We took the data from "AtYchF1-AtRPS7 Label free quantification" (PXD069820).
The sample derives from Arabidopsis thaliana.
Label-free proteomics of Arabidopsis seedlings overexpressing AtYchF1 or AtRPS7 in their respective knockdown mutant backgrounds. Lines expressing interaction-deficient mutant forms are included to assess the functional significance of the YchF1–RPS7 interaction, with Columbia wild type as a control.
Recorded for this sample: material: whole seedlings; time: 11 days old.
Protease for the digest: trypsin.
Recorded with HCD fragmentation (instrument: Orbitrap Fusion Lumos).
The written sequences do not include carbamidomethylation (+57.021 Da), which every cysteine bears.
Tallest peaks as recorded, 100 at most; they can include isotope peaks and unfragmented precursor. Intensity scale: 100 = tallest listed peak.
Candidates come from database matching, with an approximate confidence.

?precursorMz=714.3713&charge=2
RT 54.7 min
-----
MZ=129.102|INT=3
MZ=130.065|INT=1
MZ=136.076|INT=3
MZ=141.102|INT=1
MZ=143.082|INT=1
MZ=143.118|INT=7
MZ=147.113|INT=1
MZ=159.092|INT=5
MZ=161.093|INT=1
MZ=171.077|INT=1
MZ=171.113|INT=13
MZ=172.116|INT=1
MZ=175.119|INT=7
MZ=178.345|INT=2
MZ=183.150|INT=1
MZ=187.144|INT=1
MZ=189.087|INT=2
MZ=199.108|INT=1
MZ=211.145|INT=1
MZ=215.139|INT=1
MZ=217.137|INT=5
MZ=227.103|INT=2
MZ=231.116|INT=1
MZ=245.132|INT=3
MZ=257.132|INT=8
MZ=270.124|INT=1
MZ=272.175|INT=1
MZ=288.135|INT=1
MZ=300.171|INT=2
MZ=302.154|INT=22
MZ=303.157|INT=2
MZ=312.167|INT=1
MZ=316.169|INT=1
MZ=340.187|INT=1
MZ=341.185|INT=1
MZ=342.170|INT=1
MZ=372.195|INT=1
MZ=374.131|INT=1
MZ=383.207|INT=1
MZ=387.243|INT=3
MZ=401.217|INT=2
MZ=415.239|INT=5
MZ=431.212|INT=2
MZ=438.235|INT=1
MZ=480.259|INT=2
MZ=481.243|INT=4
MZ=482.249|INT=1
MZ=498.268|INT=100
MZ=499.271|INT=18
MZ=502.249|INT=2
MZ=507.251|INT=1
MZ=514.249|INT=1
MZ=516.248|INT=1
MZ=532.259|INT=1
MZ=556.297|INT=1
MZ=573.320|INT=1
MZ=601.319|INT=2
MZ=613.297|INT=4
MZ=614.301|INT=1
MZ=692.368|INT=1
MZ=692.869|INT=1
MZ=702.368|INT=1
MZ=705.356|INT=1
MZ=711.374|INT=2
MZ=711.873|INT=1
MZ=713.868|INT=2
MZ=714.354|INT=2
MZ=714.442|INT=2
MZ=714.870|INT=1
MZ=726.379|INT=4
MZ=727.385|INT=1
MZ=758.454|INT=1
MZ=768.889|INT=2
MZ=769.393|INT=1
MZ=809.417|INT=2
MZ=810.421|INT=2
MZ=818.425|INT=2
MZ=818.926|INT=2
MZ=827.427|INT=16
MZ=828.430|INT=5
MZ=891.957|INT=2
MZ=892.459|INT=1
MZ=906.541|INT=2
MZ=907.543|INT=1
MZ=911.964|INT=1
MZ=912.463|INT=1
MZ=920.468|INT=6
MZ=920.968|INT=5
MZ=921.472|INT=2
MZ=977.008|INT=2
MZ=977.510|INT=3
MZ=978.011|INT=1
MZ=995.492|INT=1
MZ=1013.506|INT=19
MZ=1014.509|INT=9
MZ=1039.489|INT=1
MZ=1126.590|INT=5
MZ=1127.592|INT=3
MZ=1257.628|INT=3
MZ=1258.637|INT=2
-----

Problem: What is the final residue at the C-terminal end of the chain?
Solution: Arginine, written R.

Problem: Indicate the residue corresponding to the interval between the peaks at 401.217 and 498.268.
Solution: The step is 97.051; proline (P) has residue mass 97.053 and matches it.

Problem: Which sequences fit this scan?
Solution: AVMLWTLDPPER
Reliability: 0.99

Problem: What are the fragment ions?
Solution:
m/z 143.118: a2
m/z 159.092: immonium W
m/z 171.113: b2
m/z 172.116: b2 iso1
m/z 175.119: y1
m/z 187.144: internal-TL-CO
m/z 199.108: internal-PE-CO
m/z 215.139: internal-TL
m/z 217.137: internal-ML-CO
m/z 227.103: internal-PE
m/z 231.116: internal-VM
m/z 245.132: internal-ML
m/z 270.124: internal-WT-H2O
m/z 272.175: internal-LW-CO
m/z 288.135: internal-WT
m/z 300.171: internal-LW
m/z 302.154: b3
m/z 303.157: b3 iso1
m/z 383.207: y3-H2O
m/z 387.243: a4
m/z 401.217: y3
m/z 415.239: b4
m/z 431.212: internal-MLW
m/z 480.259: y4-H2O
m/z 481.243: y4-NH3
m/z 482.249: y4-NH3 iso1
m/z 498.268: y4
m/z 499.271: y4 iso1
m/z 516.248: internal-WTLD
m/z 532.259: internal-MLWT
m/z 573.320: a5
m/z 601.319: b5
m/z 613.297: y5
m/z 614.301: y5 iso1
m/z 702.368: b6
m/z 726.379: y6
m/z 727.385: y6 iso1
m/z 809.417: y7-H2O
m/z 810.421: y7-H2O iso1
m/z 827.427: y7
m/z 828.430: y7 iso1
m/z 912.463: b8-H2O
m/z 995.492: y8-H2O
m/z 1013.506: y8
m/z 1014.509: y8 iso1
m/z 1126.590: y9
m/z 1127.592: y9 iso1
m/z 1257.628: y10
m/z 1258.637: y10 iso1

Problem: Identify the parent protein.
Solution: Annexin D2 (ANN2, Q9XEE2), residues 76 to 87; number of other genes with the same peptide: 3.